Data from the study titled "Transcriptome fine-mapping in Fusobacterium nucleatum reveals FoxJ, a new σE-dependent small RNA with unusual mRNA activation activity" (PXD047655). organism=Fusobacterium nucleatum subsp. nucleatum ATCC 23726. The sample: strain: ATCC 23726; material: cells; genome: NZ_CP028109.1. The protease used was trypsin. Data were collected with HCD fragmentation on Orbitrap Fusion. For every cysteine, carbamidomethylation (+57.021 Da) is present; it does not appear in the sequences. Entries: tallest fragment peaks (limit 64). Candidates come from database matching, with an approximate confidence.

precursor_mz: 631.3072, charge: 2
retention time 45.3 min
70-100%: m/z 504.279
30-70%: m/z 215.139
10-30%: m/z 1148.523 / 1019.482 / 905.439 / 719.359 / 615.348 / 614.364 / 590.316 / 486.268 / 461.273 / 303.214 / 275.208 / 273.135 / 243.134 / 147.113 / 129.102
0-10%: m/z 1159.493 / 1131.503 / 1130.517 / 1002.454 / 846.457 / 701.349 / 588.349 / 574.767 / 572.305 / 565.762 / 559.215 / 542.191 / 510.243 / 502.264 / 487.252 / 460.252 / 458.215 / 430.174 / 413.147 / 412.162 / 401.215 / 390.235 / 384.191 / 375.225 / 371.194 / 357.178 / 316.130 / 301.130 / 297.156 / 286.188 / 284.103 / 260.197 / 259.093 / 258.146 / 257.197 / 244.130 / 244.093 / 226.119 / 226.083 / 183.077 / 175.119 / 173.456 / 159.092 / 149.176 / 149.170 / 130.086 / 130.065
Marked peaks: 129.102 y_1-18 | 130.086 y_1-17 | 147.113 y_1 | 159.092 immonium W | 215.139 a_2 | 226.083 int EN-18 | 243.134 b_2 | 244.093 int EN | 244.130 int DK | 257.197 y_2-18 | 259.093 int EE | 273.135 int NW-28 | 275.208 y_2 | 301.130 int NW | 316.130 int WE | 357.178 b_3 | 390.235 y_3 | 412.162 int ENW-18 | 430.174 int ENW | 461.273 y_4 | 510.243 y_8^2 | 559.215 int ENWE | 565.762 y_9-18^2 | 572.305 y_5-18 | 574.767 y_9^2 | 590.316 y_5 | 701.349 y_6-18 | 719.359 y_6 | 905.439 y_7 | 1002.454 y_8-17 | 1019.482 y_8 | 1130.517 y_9-18 | 1131.503 y_9-17 | 1148.523 y_9
Assignment: IENWEEADKK
Match probability: 0.99
Modifications: none
Molecular formula: C55H84N14O20
Calculated monoisotopic mass: 1260.5986 Da
Error: +1.0 ppm
Taxon: Fusobacterium nucleatum
Neutral mass: 1260.600 Da